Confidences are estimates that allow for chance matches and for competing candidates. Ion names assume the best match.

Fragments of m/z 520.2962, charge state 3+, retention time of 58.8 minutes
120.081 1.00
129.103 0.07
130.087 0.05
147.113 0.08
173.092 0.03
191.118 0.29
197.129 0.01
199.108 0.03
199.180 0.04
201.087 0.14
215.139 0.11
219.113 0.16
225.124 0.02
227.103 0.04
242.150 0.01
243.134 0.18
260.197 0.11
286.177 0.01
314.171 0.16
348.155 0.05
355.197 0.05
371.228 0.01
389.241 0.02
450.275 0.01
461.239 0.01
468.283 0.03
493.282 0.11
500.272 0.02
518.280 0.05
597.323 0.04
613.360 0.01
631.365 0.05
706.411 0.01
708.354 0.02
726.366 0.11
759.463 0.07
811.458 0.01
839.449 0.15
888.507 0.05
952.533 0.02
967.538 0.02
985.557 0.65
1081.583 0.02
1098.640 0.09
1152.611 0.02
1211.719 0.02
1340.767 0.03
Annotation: 147.113 (y(1) +K) | 260.197 (y(2) +I) | 389.241 (y(3) +E) | 518.280 (y(4) +E) | 631.365 (y(5) +I) | 759.463 (y(6) +K) | 888.507 (y(7) +E) | 985.557 (y(8) +P) | 493.282 (y(8)(2+)) | 1098.640 (y(9) +L) | 1211.719 (y(10) +L) | 1340.767 (y(11) +E) | 706.411 (y(12)(2+) +A) | 219.113 (b(2) +FA) | 348.155 (b(3) +E) | 461.239 (b(4) +L) | 129.103 (y(1)-H2O) | 130.087 (y(1)-NH3) | 371.228 (y(3)-H2O) | 500.272 (y(4)-H2O) | 613.360 (y(5)-H2O) | 967.538 (y(8)-H2O) | 191.118 (a(2)) | 173.092 (internal AE-CO) | 199.108 (internal PE-CO) | 201.087 (internal AE) | 215.139 (internal EL-CO) | 225.124 (internal EL-H2O) | 227.103 (internal PE) | 243.134 (internal EL) | 314.171 (internal AEL) | 355.197 (internal PEK) | 468.283 (internal LPEK) | 597.323 (internal PEKIE) | 726.366 (internal PEKIEE) | 120.081 (immonium F)
Sequence: FAELLPEKIEEIK (99%)
Elemental formula: C73H119N15O22
Monoisotopic mass: 1557.8654 Da
Precursor error: +0.9 ppm
Matched intensity: 92%
Protein's organism: Sordaria macrospora
Neutral mass: 1557.867 Da
Order not shown by the fragments: none

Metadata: The sample originates from Sordaria macrospora. The sample: strain: R19027 (wild type); genotype: wild type; genome: PRJNA391581; material: mycelium; time: 7 days; medium: BMM liquid medium; method: trypsin digestion, pH 8. For digestion, trypsin was used.